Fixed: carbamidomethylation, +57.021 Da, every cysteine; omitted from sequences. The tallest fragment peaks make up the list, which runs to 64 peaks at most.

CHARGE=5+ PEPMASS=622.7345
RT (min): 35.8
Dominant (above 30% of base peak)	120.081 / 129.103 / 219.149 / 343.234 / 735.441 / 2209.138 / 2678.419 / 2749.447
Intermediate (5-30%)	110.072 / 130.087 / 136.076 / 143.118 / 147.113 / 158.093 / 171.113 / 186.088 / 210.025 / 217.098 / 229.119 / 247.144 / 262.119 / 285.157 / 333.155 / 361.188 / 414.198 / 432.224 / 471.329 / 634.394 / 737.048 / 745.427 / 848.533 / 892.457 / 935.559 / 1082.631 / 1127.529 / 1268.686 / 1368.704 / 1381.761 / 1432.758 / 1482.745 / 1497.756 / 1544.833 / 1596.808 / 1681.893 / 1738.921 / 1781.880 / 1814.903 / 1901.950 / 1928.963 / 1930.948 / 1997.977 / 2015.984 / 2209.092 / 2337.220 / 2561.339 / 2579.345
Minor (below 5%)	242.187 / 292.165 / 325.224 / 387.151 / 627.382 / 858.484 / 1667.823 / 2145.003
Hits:
* VFNAVEIKPEMIGHYLGEFSITYKPVK (confidence 99%)
Modified residues: none; Calculated mass: 3108.6358 Da; Mass error: +0.1 ppm; Explained intensity: 81%; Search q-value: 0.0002; From protein: Ribosomal protein S19, putative (ACA1_067910, L8HD98)
Ions assigned: 120.08 F immonium | 735.44 y6+ | 219.15 a2+ | 2209.14 y19+ | 2749.45 y24+ | 129.10 y1-H2O+ | 2678.42 y23+ | 343.23 y3+ | 2579.35 y22+ | 935.56 y8+ | 2561.34 y22-H2O+ | 247.14 b2+ | 634.39 y5+ | 848.53 y7+ | 262.12 internal FN | 147.11 y1+ | 1381.76 y12+ | 186.09 internal NA | 1268.69 y11+ | 2337.22 y20+ | 136.08 Y immonium | 158.09 internal NA-CO | 1544.83 y13+ | 1681.89 y14+ | 1738.92 y15+ | 471.33 y4+ | 285.16 internal NAV | 333.16 internal FNA | 110.07 H immonium | 1082.63 y9+ | 737.05 y19+++ | 1432.76 b25++ | 414.20 internal NAVE | 130.09 y1-NH3+ | 361.19 b3+ | 143.12 internal AV-CO | 229.12 internal VE | 432.22 b4+ | 171.11 internal AV | 325.22 y3-H2O+ | 242.19 internal IK | 292.17 internal YK

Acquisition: This sample is of Acanthamoeba castellanii str. Neff origin. Sample conditions: strain: Neff; material: purified mature cyst walls. Digestion was done with trypsin.